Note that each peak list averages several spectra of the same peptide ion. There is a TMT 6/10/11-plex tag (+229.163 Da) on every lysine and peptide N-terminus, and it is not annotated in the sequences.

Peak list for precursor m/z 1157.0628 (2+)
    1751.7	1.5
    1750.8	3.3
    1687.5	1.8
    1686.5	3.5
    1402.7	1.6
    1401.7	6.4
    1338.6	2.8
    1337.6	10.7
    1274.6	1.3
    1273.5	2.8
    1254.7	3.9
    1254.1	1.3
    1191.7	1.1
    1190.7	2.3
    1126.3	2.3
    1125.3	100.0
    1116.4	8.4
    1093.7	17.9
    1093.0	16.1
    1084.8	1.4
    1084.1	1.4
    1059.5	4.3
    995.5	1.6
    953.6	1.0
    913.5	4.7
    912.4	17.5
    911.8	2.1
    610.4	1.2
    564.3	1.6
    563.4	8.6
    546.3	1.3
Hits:
  FADSFDM[Oxidation]PGFTLESM[Oxidation]K, strong
Mods: oxidation on M7 and oxidation on M15; Molecular formula: C98[13C]8H159N19[15N]2O32S2; Explained intensity: 24%; Bonds covered: 5 of 15
Matched peaks: 563.4 b(3) | 564.3 b(3) M+1 | 610.4 y(3) | 912.4 b(6) | 913.5 b(6) M+1 | 953.6 y(6) | 1059.5 b(7) | 1254.7 y(9) | 1401.7 y(10) | 1402.7 y(10) M+1 | 1750.8 y(13) | 1751.7 y(13) M+1

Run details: The sample material stems from Zea mays. MS/MS fragmentation: CID. Expect fragment mass errors of up to 0.5 m/z.